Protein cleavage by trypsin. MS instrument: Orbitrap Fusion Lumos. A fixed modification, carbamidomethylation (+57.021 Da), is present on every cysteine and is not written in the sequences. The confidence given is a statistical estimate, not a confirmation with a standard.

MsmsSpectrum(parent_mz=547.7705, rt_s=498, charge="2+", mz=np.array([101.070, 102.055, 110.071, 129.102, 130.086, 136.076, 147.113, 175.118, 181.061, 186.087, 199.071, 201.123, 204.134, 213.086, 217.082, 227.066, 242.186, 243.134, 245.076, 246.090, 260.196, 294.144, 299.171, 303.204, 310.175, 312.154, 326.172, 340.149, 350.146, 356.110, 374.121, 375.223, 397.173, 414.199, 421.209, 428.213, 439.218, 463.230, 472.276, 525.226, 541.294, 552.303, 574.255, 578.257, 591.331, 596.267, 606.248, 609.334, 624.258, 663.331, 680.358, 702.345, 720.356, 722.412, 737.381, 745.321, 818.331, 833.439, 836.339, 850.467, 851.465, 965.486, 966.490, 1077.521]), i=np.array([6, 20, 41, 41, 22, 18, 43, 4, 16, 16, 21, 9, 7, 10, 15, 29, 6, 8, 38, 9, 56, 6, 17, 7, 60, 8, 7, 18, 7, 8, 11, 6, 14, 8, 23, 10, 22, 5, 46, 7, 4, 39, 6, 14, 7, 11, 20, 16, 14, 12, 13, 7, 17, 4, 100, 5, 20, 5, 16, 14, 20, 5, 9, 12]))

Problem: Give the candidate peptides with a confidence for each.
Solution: EDLGQLEYK [confident]

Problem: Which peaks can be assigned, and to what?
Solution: y1+ 147.113, y2+ 310.175, y3+ 439.218, y4+ 552.303, y5+ 680.358, y6+ 737.381, y7+ 850.467, y8+ 965.486, b2+ 245.076, y1-H2O+ 129.102, y1-NH3+ 130.086, y3-H2O+ 421.209, y5-NH3+ 663.331, y6-NH3+ 720.356, y7-NH3+ 833.439, b2-H2O+ 227.066, b3-H2O+ 340.149, b4-H2O+ 397.173, b5-H2O+ 525.226, a1+ 102.055, a2+ 217.082, int(GQ) 186.087, int(LE) 243.134, int(LGQ) 299.171, int(DLGQ) 414.199, int(GQLE) 428.213, imm Q 101.070, imm Y 136.076